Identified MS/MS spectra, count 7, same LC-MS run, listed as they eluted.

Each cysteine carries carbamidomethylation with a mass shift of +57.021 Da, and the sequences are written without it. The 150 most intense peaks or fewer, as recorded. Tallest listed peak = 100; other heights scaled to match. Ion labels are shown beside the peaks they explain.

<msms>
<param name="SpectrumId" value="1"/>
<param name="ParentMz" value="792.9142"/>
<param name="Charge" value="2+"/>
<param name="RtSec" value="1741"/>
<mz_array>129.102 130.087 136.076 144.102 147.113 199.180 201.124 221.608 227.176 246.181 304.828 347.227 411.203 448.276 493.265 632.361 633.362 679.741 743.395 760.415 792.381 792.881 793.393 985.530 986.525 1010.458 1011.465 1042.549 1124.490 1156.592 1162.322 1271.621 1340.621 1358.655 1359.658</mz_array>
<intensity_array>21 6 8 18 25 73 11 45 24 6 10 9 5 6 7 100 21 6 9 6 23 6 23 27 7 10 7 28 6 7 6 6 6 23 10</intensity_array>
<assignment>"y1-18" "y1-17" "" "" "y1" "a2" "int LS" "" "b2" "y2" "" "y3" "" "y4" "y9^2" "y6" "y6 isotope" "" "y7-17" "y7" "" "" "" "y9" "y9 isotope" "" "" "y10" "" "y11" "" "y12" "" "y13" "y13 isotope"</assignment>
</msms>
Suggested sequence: ILSDNGPQQPSTTVK
Confidence: almost certain
Explained intensity: 71%
Cleavages seen: 11 of 14
Precursor neutral mass: 1583.814 Da

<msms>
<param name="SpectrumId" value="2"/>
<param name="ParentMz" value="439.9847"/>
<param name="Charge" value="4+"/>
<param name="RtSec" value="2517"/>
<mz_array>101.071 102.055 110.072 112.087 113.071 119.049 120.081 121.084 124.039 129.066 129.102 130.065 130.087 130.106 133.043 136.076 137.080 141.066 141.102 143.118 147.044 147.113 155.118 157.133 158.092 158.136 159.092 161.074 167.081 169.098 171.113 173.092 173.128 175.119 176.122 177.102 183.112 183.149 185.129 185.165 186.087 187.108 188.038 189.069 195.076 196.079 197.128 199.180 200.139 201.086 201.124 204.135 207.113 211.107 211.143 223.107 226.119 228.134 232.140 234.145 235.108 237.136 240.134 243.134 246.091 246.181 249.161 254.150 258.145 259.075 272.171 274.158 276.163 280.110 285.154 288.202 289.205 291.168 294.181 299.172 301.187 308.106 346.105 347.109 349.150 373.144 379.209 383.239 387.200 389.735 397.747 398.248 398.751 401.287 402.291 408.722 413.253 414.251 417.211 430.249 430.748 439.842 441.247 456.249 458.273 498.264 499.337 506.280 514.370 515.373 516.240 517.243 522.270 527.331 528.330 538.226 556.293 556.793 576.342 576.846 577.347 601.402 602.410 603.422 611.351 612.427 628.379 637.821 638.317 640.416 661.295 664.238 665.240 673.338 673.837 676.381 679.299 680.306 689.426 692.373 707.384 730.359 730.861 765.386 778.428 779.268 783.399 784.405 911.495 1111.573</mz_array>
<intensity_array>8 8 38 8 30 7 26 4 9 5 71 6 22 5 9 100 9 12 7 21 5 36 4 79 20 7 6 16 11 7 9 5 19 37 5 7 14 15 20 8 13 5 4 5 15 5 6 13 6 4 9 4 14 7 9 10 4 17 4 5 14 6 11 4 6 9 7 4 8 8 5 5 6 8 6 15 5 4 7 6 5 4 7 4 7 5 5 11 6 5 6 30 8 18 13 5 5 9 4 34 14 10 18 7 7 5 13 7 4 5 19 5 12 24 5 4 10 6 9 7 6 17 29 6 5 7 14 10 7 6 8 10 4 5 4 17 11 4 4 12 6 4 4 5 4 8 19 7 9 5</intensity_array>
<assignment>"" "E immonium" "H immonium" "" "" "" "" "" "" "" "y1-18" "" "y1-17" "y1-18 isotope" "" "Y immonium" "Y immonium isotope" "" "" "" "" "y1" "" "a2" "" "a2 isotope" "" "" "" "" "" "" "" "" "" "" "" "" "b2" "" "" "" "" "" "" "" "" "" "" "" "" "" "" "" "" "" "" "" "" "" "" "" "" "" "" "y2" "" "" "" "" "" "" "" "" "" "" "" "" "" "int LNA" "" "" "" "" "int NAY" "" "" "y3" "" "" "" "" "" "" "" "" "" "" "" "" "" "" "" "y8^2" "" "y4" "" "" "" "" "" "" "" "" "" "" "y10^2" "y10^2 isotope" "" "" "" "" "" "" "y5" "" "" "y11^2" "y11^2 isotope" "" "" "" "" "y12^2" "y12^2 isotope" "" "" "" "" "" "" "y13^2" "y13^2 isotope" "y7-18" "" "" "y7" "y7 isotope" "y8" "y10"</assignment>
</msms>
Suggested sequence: ALLNAYAEKGDIDHVK
Confidence: almost certain
Explained intensity: 32%
Cleavages seen: 12 of 15
Precursor neutral mass: 1755.910 Da

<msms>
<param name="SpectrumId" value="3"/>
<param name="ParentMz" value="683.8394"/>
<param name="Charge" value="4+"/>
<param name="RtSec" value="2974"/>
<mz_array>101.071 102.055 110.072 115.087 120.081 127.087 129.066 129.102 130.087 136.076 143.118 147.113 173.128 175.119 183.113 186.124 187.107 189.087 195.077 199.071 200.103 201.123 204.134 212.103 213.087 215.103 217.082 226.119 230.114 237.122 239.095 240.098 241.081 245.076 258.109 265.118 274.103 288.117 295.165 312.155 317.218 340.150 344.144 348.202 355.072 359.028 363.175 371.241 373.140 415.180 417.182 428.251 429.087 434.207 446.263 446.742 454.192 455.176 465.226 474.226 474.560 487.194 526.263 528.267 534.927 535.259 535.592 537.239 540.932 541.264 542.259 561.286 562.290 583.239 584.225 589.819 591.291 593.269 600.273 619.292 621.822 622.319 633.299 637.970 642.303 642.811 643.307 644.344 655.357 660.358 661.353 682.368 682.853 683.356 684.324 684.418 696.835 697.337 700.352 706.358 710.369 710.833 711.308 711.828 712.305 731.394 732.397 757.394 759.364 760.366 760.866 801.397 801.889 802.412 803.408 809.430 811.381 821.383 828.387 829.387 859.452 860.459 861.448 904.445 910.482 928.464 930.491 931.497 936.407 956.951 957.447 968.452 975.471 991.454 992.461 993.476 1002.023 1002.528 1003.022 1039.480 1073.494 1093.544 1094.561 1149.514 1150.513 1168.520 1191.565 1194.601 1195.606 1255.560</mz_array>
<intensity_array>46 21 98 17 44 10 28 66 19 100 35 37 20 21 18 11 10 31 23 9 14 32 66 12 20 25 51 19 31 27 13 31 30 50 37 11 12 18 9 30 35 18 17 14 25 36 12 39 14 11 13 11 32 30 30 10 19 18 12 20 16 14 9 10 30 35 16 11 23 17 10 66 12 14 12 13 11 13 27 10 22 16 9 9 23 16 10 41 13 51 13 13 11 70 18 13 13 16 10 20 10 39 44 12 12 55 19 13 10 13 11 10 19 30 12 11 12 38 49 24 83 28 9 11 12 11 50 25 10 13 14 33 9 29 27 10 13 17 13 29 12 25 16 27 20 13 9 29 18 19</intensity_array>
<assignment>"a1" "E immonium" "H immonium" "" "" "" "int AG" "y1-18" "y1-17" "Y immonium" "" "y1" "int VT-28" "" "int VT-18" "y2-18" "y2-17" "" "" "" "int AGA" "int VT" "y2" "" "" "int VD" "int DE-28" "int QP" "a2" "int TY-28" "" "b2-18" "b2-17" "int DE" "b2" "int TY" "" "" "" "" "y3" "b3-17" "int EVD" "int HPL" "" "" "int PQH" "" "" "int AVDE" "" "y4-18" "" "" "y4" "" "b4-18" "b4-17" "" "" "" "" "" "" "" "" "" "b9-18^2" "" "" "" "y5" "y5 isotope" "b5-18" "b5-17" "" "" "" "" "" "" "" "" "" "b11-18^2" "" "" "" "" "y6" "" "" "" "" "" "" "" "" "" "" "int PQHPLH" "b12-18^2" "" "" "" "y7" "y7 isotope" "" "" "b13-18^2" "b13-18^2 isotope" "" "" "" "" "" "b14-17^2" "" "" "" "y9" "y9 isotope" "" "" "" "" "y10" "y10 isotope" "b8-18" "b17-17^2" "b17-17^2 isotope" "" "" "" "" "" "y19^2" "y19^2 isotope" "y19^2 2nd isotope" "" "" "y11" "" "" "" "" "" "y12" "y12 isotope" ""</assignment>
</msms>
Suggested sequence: QEVDEQPQHPLHVTYAGAAVDELGK via the M+1 peak
Confidence: highly likely
Explained intensity: 51%
Cleavages seen: 13 of 24
Precursor neutral mass: 2731.328 Da (M+1 peak)

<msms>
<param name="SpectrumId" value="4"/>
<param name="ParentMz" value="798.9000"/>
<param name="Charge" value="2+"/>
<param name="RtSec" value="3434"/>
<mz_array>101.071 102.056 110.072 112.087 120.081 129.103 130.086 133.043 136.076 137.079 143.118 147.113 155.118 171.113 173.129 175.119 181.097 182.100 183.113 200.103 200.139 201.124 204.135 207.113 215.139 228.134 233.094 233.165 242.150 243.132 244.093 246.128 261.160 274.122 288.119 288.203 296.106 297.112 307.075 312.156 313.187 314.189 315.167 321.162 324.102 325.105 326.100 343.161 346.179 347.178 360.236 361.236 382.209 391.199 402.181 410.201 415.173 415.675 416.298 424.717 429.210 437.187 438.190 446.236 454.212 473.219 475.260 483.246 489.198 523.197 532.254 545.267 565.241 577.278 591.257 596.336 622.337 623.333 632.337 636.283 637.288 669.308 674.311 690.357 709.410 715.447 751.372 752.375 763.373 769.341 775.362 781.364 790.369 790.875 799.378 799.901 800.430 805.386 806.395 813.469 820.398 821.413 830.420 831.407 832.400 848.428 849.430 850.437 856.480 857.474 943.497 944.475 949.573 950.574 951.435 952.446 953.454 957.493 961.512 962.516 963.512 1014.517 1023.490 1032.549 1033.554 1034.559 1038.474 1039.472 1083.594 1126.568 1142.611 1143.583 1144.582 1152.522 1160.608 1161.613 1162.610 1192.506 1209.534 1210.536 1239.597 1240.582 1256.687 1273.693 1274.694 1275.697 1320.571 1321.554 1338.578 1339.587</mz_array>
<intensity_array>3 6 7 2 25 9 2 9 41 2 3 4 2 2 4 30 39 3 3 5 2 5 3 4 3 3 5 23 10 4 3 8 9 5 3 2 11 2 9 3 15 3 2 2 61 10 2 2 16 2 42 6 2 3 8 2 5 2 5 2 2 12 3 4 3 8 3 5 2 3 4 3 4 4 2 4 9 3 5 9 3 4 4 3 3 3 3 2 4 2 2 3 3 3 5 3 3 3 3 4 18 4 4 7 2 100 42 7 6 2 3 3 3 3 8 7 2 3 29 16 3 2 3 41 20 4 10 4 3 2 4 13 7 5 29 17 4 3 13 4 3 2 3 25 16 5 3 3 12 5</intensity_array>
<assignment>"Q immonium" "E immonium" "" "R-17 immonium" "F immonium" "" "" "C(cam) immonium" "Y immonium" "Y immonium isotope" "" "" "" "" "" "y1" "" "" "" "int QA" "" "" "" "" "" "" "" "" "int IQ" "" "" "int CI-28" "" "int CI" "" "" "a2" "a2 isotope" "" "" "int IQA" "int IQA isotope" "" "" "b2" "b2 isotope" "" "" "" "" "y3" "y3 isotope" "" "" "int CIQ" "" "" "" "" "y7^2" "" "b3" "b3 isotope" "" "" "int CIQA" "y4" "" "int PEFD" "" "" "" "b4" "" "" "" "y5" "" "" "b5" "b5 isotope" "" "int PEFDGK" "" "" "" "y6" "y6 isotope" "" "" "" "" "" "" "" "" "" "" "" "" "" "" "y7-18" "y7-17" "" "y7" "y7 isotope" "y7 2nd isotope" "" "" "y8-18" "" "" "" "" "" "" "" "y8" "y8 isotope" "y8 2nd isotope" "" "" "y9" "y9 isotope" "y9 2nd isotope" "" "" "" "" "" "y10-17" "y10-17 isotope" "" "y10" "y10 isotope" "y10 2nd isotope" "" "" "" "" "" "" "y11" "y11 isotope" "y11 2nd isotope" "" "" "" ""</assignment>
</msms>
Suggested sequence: YCIQALPEFDGKR
Confidence: almost certain
Explained intensity: 63%
Cleavages seen: 10 of 12
Precursor neutral mass: 1595.785 Da

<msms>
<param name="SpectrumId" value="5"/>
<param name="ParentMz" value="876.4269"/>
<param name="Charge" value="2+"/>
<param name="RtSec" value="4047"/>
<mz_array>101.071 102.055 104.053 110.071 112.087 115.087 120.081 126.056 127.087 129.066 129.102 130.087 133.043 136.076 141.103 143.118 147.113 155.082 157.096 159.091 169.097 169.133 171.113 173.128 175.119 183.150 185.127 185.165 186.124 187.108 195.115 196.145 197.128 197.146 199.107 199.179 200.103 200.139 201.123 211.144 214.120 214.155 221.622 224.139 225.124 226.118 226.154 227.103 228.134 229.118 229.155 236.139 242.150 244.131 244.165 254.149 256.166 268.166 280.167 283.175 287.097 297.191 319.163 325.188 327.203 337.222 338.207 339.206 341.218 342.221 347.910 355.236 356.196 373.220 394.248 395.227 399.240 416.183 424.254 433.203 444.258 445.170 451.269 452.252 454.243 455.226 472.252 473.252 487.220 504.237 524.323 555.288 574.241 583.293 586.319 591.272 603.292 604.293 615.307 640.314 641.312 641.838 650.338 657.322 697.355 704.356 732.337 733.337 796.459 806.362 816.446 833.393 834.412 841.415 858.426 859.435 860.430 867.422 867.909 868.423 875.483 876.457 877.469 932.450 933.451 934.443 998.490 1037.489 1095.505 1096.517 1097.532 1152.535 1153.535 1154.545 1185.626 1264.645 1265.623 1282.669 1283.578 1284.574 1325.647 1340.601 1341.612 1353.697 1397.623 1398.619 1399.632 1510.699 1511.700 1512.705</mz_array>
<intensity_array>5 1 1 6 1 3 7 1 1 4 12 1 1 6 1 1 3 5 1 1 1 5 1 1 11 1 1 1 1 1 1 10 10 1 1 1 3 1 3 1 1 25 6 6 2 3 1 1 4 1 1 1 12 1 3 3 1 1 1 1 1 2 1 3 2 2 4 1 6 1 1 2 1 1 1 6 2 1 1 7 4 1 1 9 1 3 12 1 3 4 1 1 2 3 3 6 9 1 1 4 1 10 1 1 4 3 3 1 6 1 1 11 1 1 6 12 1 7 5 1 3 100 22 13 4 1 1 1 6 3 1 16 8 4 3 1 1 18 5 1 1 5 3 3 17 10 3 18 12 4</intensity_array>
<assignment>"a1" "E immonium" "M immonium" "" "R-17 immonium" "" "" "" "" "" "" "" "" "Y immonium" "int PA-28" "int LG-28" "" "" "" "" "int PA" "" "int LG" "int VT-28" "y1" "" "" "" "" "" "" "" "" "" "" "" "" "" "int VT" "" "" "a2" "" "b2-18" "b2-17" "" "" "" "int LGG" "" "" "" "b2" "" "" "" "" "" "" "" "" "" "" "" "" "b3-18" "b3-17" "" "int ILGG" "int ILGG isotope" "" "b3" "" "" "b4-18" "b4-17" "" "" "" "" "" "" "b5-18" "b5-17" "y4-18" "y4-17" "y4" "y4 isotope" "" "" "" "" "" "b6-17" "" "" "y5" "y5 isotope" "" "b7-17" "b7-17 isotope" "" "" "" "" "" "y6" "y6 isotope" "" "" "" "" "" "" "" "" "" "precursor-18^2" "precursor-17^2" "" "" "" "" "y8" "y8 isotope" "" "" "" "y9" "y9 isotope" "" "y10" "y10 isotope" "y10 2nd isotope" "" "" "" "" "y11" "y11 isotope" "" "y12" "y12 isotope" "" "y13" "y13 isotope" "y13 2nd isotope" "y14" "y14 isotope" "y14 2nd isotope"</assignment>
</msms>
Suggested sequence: QILGGMGYVTEMPAER
Confidence: almost certain
Explained intensity: 44%
Cleavages seen: 11 of 15
Precursor neutral mass: 1750.839 Da

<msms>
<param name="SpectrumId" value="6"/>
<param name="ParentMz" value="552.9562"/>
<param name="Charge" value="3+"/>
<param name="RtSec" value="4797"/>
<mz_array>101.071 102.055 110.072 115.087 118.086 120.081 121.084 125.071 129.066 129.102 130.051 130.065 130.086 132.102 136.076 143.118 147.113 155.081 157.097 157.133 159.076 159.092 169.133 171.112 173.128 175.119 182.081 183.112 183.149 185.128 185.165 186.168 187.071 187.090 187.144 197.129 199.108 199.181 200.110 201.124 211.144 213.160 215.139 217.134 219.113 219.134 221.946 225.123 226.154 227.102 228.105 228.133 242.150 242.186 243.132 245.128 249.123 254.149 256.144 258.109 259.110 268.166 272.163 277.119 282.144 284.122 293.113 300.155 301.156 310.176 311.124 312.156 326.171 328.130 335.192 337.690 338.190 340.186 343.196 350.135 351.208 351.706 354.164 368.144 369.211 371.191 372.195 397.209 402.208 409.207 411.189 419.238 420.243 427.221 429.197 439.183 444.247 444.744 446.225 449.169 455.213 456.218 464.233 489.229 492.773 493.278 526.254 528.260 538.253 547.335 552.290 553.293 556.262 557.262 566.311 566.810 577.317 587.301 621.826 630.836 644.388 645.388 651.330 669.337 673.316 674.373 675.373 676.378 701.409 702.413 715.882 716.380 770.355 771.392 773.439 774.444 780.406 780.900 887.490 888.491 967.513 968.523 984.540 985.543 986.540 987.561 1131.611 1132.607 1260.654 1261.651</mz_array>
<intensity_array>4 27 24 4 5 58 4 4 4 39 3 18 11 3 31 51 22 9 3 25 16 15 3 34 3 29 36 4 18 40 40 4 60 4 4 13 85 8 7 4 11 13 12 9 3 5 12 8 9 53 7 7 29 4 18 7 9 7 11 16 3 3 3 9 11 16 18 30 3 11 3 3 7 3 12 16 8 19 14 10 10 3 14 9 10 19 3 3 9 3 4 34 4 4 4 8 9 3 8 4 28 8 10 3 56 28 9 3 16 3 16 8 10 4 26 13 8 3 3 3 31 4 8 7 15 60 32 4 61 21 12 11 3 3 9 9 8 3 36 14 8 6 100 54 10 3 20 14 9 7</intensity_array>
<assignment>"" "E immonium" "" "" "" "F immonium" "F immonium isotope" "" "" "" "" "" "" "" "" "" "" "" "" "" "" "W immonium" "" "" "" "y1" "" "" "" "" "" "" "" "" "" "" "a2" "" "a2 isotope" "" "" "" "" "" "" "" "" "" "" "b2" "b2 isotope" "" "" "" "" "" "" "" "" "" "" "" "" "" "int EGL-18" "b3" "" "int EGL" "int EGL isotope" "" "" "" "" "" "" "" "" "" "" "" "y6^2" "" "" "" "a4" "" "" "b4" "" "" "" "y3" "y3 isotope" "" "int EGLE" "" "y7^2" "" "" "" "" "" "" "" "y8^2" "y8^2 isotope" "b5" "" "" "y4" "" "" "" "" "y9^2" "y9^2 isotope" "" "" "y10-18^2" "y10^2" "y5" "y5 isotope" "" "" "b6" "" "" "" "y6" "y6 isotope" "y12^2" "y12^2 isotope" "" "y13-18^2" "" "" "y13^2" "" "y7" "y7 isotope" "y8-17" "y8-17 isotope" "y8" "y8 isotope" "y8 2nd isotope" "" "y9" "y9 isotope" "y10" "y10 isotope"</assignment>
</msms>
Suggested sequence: PEGLEFPWGPKPFR
Confidence: almost certain
Explained intensity: 45%
Cleavages seen: 12 of 13
Precursor neutral mass: 1655.847 Da
Likely co-fragmented peptide: LVPELDTIVPLESTK, 3+, precursor 551.98. Ions: y1 (147.113) | b2 (213.160) | y3 (335.192) | y4 (464.233) | y5 (577.317) | y6 (674.373) | y7 (773.439)

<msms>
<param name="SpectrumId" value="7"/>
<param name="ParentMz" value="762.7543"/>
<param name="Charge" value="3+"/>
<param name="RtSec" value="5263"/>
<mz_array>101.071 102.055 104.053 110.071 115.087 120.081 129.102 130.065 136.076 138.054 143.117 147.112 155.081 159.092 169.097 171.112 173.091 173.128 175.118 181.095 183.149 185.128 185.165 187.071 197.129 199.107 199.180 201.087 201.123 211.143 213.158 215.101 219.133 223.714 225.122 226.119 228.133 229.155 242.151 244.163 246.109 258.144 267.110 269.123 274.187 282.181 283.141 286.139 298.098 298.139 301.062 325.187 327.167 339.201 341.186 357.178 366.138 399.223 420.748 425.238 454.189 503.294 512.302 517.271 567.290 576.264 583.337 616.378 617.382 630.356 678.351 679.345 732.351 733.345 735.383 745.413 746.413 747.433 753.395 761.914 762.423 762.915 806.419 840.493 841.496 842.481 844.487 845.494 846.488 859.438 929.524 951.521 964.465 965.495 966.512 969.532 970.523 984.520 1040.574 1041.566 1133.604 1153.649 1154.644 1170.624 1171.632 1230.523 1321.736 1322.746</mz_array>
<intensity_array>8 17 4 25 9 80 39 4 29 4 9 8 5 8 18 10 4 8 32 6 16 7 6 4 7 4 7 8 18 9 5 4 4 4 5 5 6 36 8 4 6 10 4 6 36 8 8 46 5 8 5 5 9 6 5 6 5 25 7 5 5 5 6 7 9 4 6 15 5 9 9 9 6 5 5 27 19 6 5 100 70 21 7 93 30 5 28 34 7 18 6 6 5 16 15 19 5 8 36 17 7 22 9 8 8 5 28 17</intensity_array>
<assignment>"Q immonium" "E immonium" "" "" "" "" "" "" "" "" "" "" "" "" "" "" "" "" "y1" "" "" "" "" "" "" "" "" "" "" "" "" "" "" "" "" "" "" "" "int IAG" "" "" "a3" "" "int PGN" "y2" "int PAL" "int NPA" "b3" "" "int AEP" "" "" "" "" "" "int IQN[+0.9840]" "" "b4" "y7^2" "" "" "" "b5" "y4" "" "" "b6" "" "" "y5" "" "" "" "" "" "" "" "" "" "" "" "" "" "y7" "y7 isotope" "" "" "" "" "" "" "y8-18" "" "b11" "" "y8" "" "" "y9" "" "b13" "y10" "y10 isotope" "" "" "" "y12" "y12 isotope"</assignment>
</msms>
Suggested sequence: DGILIAGGPGNPALAEPLIQN[+0.9840]VR
Confidence: highly likely
Alternatives: DGILIAGGPGNPALAEPLIQ[+0.9840]NVR [less likely]
Explained intensity: 35%
Cleavages seen: 13 of 22
Precursor neutral mass: 2285.241 Da

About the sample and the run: Sample origin: Homo sapiens. Sample conditions: material: liver tissue; method: LC-MS/MS, Q Exactive HF. Peptides were fragmented with HCD.